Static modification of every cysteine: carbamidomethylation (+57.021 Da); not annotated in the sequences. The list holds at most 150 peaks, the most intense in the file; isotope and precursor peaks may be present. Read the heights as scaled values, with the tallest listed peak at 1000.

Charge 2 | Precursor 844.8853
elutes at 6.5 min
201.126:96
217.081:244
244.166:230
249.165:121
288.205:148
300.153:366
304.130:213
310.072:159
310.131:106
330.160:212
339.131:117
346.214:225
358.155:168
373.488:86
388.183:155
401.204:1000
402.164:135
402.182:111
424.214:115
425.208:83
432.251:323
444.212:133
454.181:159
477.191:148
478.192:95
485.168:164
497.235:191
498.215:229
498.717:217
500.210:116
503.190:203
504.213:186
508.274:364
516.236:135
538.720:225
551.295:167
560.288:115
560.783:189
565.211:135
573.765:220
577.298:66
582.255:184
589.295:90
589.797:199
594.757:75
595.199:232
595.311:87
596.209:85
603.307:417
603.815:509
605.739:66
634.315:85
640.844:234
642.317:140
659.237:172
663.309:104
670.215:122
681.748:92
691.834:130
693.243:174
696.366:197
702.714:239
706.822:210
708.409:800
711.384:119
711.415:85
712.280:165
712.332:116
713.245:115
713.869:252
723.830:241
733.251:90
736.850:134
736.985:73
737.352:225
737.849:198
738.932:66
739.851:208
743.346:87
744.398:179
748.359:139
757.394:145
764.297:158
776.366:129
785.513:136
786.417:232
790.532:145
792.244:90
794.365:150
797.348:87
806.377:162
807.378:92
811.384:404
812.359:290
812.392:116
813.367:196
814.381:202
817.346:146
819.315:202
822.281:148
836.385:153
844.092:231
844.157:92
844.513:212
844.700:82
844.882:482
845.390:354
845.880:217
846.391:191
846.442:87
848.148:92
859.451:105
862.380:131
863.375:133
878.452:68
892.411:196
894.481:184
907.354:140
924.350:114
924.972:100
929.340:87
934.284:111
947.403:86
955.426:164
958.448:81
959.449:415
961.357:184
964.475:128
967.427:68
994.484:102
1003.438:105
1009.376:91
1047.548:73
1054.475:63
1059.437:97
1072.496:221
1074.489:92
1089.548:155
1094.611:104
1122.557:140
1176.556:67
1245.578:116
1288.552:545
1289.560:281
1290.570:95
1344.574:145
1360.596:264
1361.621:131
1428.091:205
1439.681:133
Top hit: TDLADTNFDTSYTPK, probability 99%
Mods: none
Formula: C73H109N17O29
Calculated monoisotopic mass: 1687.7577 Da
Precursor mass error: -1.0 ppm
Backbone bonds with an ion: 13 of 14
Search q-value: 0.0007
Source protein: Periplasmic binding protein domain-containing protein (Cthe_2446, A3DI69)
What each peak is:
| m/z | ion |
|---|---|
| 244.166 | y2 |
| 508.274 | y4 |
| 595.311 | y5 |
| 696.366 | y6 |
| 811.384 | y7 |
| 958.448 | y8 |
| 1072.496 | y9 |
| 1288.552 | y11 |
| 736.850 | y13++ |
| 794.365 | y14++ |
| 217.081 | b2 |
| 330.160 | b3 |
| 401.204 | b4 |
| 516.236 | b5 |
| 1344.574 | b12 |
| 577.298 | y5-H2O |
| 1054.475 | y9-H2O |
| 498.215 | b5-H2O |
| 836.385 | parent-NH3++ |
| 844.882 | parent++ |
| 402.164 | int ADTN |
| 478.192 | int DTNF |
| 737.352 | y13++ iso1 |
| 737.849 | y13++ iso2 |
| 812.392 | y7 iso1 |
| 845.390 | parent++ iso1 |
| 1289.560 | y11 iso1 |
| 1290.570 | y11 iso2 |

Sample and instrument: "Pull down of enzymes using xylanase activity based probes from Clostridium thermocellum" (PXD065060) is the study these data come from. Species sampled: Acetivibrio thermocellus DSM 2360. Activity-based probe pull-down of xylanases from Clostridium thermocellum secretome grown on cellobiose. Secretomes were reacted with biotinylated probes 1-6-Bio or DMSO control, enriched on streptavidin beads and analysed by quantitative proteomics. The sample: strain: DSM 2360; material: secretome; medium: MTC medium with cellobiose. The protein sample was treated with trypsin for digestion. MS/MS acquired on timsTOF HT.